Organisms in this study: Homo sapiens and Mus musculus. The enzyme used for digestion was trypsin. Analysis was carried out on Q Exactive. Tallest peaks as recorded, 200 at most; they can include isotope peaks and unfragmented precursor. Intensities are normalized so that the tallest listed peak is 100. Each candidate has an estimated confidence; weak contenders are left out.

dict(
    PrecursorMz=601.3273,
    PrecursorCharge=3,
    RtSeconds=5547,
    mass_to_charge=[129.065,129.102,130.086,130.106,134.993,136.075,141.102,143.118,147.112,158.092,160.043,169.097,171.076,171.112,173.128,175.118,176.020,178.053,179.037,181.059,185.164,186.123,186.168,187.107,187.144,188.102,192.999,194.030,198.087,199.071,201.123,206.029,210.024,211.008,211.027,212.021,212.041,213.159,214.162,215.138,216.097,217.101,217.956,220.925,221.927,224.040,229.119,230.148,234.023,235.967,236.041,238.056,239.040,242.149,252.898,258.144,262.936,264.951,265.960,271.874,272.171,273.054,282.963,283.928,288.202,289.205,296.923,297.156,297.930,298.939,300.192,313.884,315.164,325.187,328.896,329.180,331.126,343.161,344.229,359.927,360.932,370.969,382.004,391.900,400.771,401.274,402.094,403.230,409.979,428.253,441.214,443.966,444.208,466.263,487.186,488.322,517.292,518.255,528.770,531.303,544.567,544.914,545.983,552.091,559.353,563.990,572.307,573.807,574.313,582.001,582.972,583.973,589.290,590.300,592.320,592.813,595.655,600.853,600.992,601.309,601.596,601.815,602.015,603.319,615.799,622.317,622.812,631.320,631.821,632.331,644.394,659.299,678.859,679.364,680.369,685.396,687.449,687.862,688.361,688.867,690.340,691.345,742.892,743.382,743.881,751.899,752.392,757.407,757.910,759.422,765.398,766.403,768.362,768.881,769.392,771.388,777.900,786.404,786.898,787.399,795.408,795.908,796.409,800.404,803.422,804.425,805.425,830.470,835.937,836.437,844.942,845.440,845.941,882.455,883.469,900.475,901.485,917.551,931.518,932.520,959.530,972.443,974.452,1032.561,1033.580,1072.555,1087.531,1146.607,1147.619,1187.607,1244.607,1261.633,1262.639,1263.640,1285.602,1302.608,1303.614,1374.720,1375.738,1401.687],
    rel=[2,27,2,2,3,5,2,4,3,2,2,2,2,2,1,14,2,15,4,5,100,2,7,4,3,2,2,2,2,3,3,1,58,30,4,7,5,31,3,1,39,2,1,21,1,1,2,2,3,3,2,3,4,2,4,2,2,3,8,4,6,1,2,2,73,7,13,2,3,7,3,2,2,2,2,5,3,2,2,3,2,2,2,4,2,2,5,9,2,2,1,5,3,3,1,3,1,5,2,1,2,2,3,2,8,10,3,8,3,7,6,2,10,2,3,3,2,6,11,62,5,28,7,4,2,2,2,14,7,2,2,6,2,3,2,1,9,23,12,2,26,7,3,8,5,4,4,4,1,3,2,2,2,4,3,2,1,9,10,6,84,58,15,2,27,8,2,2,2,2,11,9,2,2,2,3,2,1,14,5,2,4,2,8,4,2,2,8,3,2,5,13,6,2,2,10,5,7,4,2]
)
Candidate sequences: {"LVSQIDNTKLTADDLR": "99%"}
PTMs: none
Molecular formula: C76H132N22O28
Theoretical neutral mass: 1800.9581 Da
Mass error: +1.1 ppm
Share of listed intensity explained: 56%
Source protein: Keratin, type I cytoskeletal 39 (KRT39, Q6A163)
Location: 167-182
Observed mass: 1800.960 Da
Order not fixed by the main ion series: none
Marked peaks: 185.164 (a2); 795.408 (y14++); 288.202 (y2); 795.908 (y14++ isotope); 216.097 (internal-SQ); 213.159 (b2); 803.422 (y7); 690.340 (y6); 687.862 (y12++); 796.409 (y14++ 2nd isotope); 175.118 (y1); 631.320 (y11++); 931.518 (y8); 1261.633 (y11); 688.361 (y12++ isotope); 844.942 (y15++); 786.898 (y14-NH3++); 589.290 (y5); 403.230 (y3); 786.404 (y7-NH3); 845.440 (y15++ isotope); 743.382 (y13-NH3++); 573.807 (y10++); 804.425 (y7 isotope); 1146.607 (y10); 1032.561 (y9); 289.205 (y2 isotope); 186.168 (a2 isotope); 1374.720 (y12); 691.345 (y6 isotope); 631.821 (y11++ isotope); 1262.639 (y11 isotope); 787.399 (y14-NH3++ isotope); 518.255 (y4); 329.180 (internal-SQI); 932.520 (y8 isotope); 1244.607 (y11-NH3); 743.881 (y13-NH3++ isotope); 187.107 (internal-VS); 752.392 (b7-H2O); 187.144 (internal-LT-CO); 444.208 (internal-SQID); 1147.619 (y10 isotope); 331.126 (internal-DNT); 574.313 (y10++ isotope); 300.192 (b3); 214.162 (b2 isotope); 201.123 (internal-ID-CO); 466.263 (y8++); 742.892 (y13-H2O++); 229.119 (internal-ID); 169.097 (internal-VS-H2O); 688.867 (y12++ 2nd isotope); 622.812 (y11-NH3++); 845.941 (y15++ 2nd isotope); 198.087 (internal-SQ-H2O); 158.092 (y1-NH3); 805.425 (y7 2nd isotope); 188.102 (internal-SQ-CO); 622.317 (y11-H2O++); 343.161 (internal-IDN); 217.101 (internal-SQ isotope); 836.437 (y15-H2O++ isotope); 230.148 (internal-TK); 297.156 (internal-VSQ-H2O); 678.859 (y12-H2O++); 835.937 (y15-H2O++); 242.149 (internal-QI); 1263.640 (y11 2nd isotope); 428.253 (b4); 901.485 (precursor++); 595.655 (precursor-NH3+++); 315.164 (internal-VSQ); 215.138 (internal-LT)